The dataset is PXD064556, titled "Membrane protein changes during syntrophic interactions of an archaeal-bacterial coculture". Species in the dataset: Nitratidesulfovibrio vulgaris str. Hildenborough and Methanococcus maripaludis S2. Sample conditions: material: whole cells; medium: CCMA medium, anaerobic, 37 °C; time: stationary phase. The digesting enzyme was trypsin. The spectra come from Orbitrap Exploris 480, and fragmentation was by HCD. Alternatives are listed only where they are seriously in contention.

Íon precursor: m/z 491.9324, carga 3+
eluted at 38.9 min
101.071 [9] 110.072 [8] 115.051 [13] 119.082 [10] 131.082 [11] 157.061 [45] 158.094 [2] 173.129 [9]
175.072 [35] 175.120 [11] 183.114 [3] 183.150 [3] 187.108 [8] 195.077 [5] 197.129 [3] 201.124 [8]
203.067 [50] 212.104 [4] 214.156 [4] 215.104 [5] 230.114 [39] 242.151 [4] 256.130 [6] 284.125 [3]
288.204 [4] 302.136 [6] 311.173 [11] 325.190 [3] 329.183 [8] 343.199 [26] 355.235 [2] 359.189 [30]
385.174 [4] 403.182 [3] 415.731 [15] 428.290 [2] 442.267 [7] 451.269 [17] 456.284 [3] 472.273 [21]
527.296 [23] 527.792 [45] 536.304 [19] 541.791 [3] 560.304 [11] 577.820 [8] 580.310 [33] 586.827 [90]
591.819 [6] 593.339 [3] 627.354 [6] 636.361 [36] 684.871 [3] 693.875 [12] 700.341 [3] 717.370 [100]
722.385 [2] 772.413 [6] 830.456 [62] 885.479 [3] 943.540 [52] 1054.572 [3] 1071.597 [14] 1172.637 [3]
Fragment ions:
| m/z | ion |
|---|---|
| 175.120 | y1 |
| 288.204 | y2 |
| 451.269 | y3 |
| 580.310 | y4 |
| 717.370 | y5 |
| 359.189 | y5 2+ |
| 830.456 | y6 |
| 415.731 | y6 2+ |
| 943.540 | y7 |
| 472.273 | y7 2+ |
| 1071.597 | y8 |
| 536.304 | y8 2+ |
| 1172.637 | y9 |
| 586.827 | y9 2+ |
| 636.361 | y10 2+ |
| 693.875 | y11 2+ |
| 203.067 | b2 |
| 302.136 | b3 |
| 403.182 | b4 |
| 158.094 | y1-NH3 |
| 700.341 | y5-NH3 |
| 1054.572 | y8-NH3 |
| 527.296 | y8-H2O 2+ |
| 527.792 | y8-NH3 2+ |
| 577.820 | y9-H2O 2+ |
| 627.354 | y10-H2O 2+ |
| 684.871 | y11-H2O 2+ |
| 284.125 | b3-H2O |
| 385.174 | b4-H2O |
| 175.072 | a2 |
| 173.129 | internal VT-CO |
| 183.114 | internal VT-H2O |
| 187.108 | internal DV-CO |
| 201.124 | internal VT |
| 212.104 | internal TQ-H2O |
| 214.156 | internal QL-CO |
| 215.104 | internal DV |
| 230.114 | internal TQ |
| 242.151 | internal QL |
| 311.173 | internal VTQ-H2O |
| 325.190 | internal TQL-H2O |
| 329.183 | internal VTQ |
| 343.199 | internal TQL |
| 355.235 | internal QLI |
| 442.267 | internal VTQL |
| 456.284 | internal TQLI |
| 101.071 | imm(Q) |
| 110.072 | imm(H) |
Plausible peptides:
1. SDVTQLIHEYLR | 99%
Modified residues: none
Chemical formula: C65H104N18O21
Theoretical neutral mass: 1472.7623 Da
Bond coverage: 11 of 11
Organism: Nitratidesulfovibrio vulgaris
Precursor neutral mass: 1472.775 Da